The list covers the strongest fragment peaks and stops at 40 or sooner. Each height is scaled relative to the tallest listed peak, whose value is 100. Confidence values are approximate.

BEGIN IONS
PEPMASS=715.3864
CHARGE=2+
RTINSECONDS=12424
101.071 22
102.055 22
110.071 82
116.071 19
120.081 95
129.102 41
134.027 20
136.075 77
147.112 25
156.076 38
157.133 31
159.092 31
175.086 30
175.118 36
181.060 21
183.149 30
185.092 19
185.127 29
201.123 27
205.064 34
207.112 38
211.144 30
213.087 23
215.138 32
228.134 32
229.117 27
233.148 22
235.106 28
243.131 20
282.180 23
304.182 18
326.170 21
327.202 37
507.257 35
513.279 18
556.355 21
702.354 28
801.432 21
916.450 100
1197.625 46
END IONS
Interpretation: YRVPADVDPLAIT
Probability: 99%
Modifications: none; Monoisotopic mass: 1428.7613 Da; Explained intensity: 33%; Bond coverage: 6 of 12; Neutral mass: 1428.758 Da
Assignments: 102.055 is y1-H2O, 136.075 is imm(Y), 215.138 is y2-H2O, 233.148 is y2, 282.180 is internal-PLA, 304.182 is y3, 326.170 is internal-DPL, 507.257 is b9²⁺, 702.354 is b6, 801.432 is b7, 916.450 is b8, 1197.625 is b11

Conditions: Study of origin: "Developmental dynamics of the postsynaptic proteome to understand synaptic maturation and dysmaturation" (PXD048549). Organisms in this study: Callithrix jacchus and Mus musculus. Sample details: health: normal; time: adult; extract: postsynaptic density fraction. The protein sample was treated with trypsin for digestion. Instrument and fragmentation method: Q Exactive HF-X, HCD.